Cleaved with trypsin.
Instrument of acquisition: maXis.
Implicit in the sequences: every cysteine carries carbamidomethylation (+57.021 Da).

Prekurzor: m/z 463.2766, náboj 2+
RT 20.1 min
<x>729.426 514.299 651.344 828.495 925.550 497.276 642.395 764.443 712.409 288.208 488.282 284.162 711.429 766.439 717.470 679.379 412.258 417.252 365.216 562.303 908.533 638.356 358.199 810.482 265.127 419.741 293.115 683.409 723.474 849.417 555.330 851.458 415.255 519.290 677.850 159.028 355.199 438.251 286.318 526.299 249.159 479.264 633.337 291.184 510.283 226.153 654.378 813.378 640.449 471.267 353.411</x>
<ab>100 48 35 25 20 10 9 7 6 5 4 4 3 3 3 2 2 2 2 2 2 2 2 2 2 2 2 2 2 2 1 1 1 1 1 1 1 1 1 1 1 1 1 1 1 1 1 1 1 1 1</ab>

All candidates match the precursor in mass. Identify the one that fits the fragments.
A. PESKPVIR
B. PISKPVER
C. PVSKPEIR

Result: C, PVSKPEIR. Count of matched b and y ions: 3 for A, 1 for B and 10 for C.

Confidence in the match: 99%
Matched peaks: 729.426: y(6) | 514.299: y(4) | 828.495: y(7) | 925.550: precursor | 497.276: y(4)-NH3 | 642.395: y(5) | 712.409: y(6)-NH3 | 288.208: y(2) | 284.162: b(3) | 711.429: y(6)-H2O | 412.258: b(4) | 417.252: y(3) | 365.216: y(6)++ | 638.356: b(6) | 810.482: y(7)-H2O | 355.199: int KPE